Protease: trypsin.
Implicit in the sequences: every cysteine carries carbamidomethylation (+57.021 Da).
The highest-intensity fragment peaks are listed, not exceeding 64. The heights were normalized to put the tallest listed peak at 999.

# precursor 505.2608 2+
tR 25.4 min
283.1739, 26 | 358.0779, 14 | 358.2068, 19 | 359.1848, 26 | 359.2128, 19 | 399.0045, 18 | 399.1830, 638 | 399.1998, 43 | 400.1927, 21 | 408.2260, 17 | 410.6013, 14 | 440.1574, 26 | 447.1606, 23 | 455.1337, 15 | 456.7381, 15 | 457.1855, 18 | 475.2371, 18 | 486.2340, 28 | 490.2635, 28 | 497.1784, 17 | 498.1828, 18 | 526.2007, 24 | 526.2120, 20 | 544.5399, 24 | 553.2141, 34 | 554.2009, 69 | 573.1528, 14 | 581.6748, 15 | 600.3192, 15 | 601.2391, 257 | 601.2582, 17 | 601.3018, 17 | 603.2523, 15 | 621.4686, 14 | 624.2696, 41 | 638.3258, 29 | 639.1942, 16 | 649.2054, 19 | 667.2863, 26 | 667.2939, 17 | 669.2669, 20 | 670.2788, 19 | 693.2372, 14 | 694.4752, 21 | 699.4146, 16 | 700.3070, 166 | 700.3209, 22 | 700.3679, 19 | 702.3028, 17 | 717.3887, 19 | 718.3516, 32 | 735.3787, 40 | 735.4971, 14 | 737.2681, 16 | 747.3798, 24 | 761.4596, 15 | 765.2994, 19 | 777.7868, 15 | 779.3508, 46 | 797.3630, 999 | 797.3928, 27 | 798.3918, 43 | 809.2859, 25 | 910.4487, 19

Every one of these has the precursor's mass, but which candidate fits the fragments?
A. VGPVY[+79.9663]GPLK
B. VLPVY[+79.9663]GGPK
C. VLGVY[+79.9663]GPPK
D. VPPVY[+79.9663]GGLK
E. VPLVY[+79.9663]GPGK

Choice B (VLPVY[+79.9663]GGPK). Count the b and y ions that match: 1 for A, 6 for B, 3 for C, 1 for D and 4 for E.

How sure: 0.99
Interpreted peaks: 358.2068: y4, 601.2391: y5, 700.3070: y6, 797.3630: y7, 399.1830: y7^2+, 910.4487: y8, 358.0779: internal Y[+79.9663]GG, 440.1574: internal PVY[+79.9663], 455.1337: internal Y[+79.9663]GGP, 497.1784: internal PVY[+79.9663]G, 554.2009: internal PVY[+79.9663]GG